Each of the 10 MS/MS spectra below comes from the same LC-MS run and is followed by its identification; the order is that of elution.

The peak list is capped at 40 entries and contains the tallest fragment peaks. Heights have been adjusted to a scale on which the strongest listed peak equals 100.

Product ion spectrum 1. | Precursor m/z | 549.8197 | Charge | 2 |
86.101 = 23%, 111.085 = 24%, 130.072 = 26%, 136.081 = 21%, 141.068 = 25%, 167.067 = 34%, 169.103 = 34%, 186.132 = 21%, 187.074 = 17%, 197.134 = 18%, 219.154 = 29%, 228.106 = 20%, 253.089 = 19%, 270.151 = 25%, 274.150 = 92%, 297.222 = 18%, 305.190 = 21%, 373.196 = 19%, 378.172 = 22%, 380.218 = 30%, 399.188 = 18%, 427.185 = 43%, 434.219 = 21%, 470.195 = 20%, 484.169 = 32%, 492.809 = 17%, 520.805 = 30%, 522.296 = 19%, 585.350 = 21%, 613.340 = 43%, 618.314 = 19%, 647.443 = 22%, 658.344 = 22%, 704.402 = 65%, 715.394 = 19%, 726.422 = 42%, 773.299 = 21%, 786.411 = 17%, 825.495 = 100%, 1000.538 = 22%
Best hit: RVEVEIVPAS, very likely
Bond coverage: 3 of 9
Measured neutral mass: 1097.625 Da
Annotated peaks: 825.50 is b7, 274.15 is y3, 613.34 is b5, 726.42 is b6, 585.35 is a5

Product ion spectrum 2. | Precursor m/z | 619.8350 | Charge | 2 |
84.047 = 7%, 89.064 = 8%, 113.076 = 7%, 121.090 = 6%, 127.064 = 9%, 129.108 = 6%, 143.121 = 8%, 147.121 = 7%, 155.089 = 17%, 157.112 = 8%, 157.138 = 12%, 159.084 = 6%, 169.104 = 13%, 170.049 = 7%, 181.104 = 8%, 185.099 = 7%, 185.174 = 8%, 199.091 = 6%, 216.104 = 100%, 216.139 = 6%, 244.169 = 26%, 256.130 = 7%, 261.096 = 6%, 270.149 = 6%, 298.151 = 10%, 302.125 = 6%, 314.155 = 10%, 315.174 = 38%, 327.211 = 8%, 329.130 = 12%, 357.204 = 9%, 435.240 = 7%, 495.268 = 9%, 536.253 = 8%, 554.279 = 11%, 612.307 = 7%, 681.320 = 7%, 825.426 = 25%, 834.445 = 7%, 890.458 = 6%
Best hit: SQVVPSFYSPK, very likely
Bond coverage: 4 of 10
Measured neutral mass: 1237.655 Da
Annotated peaks: 216.10 is b2, 315.17 is b3, 244.17 is y2, 825.43 is y7, 298.15 is b3-NH3, 84.05 is Q-NH3 immonium, 890.46 is b8-H2O

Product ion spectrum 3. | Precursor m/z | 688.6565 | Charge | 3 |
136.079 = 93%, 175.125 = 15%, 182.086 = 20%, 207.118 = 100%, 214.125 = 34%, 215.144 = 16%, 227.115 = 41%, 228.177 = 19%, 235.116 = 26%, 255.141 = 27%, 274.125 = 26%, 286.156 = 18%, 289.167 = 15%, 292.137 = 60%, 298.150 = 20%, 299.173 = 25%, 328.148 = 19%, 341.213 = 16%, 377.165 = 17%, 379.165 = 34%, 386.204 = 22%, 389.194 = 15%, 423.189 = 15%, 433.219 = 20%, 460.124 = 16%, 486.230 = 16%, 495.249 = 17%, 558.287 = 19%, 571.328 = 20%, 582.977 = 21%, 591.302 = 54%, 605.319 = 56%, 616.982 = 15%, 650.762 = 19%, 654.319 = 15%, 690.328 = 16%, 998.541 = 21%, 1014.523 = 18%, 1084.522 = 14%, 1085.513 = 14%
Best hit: YAGASGDFNPIHNDPDFAR, very likely
Bond coverage: 7 of 18
Measured neutral mass: 2062.948 Da
Annotated peaks: 207.12 is a2, 136.08 is a1, 292.14 is b3, 605.32 is y5, 591.30 is y10(2+), 235.12 is b2, 274.13 is b3-H2O, 486.23 is y8(2+), 175.13 is y1, 1084.52 is y9, 1085.51 is y9 isotope

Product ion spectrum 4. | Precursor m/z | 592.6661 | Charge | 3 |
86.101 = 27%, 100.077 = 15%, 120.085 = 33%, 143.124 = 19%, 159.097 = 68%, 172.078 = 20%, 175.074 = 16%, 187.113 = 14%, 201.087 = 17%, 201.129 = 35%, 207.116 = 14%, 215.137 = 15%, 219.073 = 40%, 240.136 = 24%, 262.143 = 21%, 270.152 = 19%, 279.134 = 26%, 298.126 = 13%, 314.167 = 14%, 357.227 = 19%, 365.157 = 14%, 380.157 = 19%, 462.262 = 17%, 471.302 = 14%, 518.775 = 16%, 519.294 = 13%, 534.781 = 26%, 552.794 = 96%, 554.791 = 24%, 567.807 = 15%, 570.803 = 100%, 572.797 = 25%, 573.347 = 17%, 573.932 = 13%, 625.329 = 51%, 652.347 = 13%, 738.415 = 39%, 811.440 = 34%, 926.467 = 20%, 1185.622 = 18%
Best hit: SLRPLDENLIYESVK, very likely
Bond coverage: 6 of 14
Measured neutral mass: 1774.976 Da
Annotated peaks: 625.33 is y5, 738.42 is y6, 201.13 is b2, 811.44 is b7, 380.16 is internal-YES, 357.23 is b3, 462.26 is y4, 519.29 is internal-LIYE

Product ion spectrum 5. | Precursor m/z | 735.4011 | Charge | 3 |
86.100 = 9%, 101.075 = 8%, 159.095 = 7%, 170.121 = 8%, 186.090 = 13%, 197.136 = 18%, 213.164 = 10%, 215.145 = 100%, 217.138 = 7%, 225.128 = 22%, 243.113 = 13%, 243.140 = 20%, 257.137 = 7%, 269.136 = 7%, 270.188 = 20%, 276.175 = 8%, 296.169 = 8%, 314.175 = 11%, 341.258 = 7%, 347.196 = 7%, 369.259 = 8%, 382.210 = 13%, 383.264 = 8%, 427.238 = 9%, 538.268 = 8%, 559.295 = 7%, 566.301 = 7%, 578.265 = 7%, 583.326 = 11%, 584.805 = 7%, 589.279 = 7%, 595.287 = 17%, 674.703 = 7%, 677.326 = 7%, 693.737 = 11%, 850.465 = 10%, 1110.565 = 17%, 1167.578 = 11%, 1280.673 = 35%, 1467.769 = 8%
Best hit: EIANQGVLVLGYDGEKIETR, very likely
Bond coverage: 6 of 19
Measured neutral mass: 2203.181 Da
Annotated peaks: 215.15 is a2, 1280.67 is y11, 225.13 is b2-H2O, 270.19 is internal-GVL, 243.14 is b2, 1110.57 is y9, 595.29 is b6-H2O, 243.11 is internal-NQ, 186.09 is internal-AN, 1167.58 is y10, 314.18 is b3, 213.16 is internal-VL, 427.24 is internal-IANQ, 86.10 is L/I immonium, 101.08 is Q immonium, 276.18 is y2, 296.17 is b3-H2O, 538.27 is b5-H2O, 369.26 is internal-GVLV

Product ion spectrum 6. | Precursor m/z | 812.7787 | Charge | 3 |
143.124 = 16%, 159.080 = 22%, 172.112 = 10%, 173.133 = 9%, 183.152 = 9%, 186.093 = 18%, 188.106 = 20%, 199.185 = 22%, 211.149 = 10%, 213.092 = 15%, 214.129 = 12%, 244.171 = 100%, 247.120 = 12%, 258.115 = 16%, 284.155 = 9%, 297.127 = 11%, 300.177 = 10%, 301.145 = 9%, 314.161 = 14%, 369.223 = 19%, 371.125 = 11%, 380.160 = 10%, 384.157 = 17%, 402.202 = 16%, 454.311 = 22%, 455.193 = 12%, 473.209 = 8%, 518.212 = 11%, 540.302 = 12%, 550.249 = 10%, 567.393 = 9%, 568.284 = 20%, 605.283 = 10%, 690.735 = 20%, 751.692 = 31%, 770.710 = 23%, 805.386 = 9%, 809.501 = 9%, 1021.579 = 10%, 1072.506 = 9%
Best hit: IIQAGGYVNVNTGGAPDGNALPIPK, very likely
Bond coverage: 5 of 24
Measured neutral mass: 2435.314 Da
Annotated peaks: 244.17 is y2, 454.31 is y4, 199.19 is a2, 568.28 is internal-PDGNAL, 186.09 is internal-AGG, 384.16 is internal-PDGN, 455.19 is internal-PDGNA, 1021.58 is y10, 809.50 is y8, 567.39 is y5

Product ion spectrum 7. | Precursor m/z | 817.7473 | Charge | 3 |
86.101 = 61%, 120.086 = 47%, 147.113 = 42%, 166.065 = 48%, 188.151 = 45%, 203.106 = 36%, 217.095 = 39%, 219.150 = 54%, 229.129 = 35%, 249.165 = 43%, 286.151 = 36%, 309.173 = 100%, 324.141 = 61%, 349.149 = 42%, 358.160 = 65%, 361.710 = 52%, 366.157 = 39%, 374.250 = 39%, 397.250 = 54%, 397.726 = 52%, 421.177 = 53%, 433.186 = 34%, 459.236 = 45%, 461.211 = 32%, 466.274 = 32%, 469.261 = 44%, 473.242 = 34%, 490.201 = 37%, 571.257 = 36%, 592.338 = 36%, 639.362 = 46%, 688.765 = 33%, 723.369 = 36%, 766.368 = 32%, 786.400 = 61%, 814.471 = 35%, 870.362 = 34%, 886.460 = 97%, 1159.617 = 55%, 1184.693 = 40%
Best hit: TRPNLGM[+15.9949]VFITGFDYAGEGVYK, very likely
Bond coverage: 7 of 21
Measured neutral mass: 2450.220 Da
Annotated peaks: 886.46 is y8, 786.40 is b7, 639.36 is b6, 469.26 is b4, 147.11 is y1, 723.37 is y7, 466.27 is y4

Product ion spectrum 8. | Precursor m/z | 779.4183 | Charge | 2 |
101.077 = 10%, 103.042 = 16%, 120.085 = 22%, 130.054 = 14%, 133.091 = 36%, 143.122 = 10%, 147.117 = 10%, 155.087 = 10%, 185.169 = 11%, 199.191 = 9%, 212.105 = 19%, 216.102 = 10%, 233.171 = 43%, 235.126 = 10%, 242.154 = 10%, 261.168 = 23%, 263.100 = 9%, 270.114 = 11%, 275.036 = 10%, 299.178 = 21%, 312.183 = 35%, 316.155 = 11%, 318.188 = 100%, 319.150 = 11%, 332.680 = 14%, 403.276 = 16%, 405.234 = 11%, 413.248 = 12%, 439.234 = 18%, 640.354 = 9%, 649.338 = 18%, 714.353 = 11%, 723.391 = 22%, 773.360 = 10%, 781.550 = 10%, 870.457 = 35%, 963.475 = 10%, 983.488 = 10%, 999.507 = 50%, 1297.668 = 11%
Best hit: LFGLQEFGNIYTR, near certain
Bond coverage: 6 of 12
Measured neutral mass: 1556.822 Da
Annotated peaks: 318.19 is b3, 999.51 is y8, 233.17 is a2, 870.46 is y7, 261.17 is b2, 120.09 is F immonium, 723.39 is y6, 299.18 is internal-GLQ, 649.34 is y11(2+), 439.23 is y3, 319.15 is internal-FGN, 714.35 is y12-NH3(2+), 1297.67 is y11, 242.15 is internal-LQ

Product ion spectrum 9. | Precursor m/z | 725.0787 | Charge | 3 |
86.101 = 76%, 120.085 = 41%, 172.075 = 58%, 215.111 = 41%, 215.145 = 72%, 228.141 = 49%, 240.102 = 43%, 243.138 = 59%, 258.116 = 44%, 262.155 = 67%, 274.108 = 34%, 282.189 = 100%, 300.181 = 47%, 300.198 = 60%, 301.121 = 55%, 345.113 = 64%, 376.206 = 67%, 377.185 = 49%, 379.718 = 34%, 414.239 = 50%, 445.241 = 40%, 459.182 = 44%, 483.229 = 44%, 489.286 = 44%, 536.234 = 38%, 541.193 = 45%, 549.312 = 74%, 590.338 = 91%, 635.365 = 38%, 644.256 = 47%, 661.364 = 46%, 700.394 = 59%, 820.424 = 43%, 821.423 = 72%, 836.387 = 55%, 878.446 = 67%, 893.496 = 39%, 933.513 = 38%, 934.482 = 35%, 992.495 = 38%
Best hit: VSLVPQEQLFVLDGVPFASK, very likely
Bond coverage: 5 of 19
Measured neutral mass: 2172.214 Da
Annotated peaks: 282.19 is b3-H2O, 590.34 is y11(2+), 549.31 is y5, 300.20 is b3, 820.42 is y8, 120.09 is F immonium, 933.51 is y9

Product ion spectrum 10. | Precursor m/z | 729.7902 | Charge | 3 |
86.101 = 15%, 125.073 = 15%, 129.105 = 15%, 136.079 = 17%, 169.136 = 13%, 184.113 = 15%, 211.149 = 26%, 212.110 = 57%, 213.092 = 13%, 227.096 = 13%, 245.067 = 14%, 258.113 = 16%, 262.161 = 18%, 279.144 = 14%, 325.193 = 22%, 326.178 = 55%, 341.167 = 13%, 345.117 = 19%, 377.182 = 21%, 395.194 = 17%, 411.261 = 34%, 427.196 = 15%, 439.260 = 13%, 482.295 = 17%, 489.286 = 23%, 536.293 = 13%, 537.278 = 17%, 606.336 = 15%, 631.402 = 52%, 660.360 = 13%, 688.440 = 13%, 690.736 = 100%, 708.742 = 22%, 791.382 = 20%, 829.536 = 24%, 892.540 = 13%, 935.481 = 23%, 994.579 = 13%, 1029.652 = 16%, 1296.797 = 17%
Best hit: IPNPDLIKPGLSLVVPVFLR, very likely
Bond coverage: 7 of 19
Measured neutral mass: 2186.349 Da
Annotated peaks: 631.40 is y5, 211.15 is b2, 829.54 is y7, 325.19 is b3, 1296.80 is y12, 537.28 is b5, 1029.65 is y9, 86.10 is a1

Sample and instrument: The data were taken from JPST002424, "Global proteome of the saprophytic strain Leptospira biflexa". The study catalogues the global proteome of the saprophytic spirochete Leptospira biflexa serovar Patoc strain Patoc 1 (Paris). It compares the proteome with that of pathogenic Leptospira interrogans by orthology analysis. The runs are gel sections of SDS-PAGE lanes of L. biflexa protein samples. Sample details: organism: Leptospira biflexa; strain: serovar Patoc strain Patoc 1 (Paris); fraction: gel section 9. For digestion, trypsin was used. Data acquired on Q Exactive.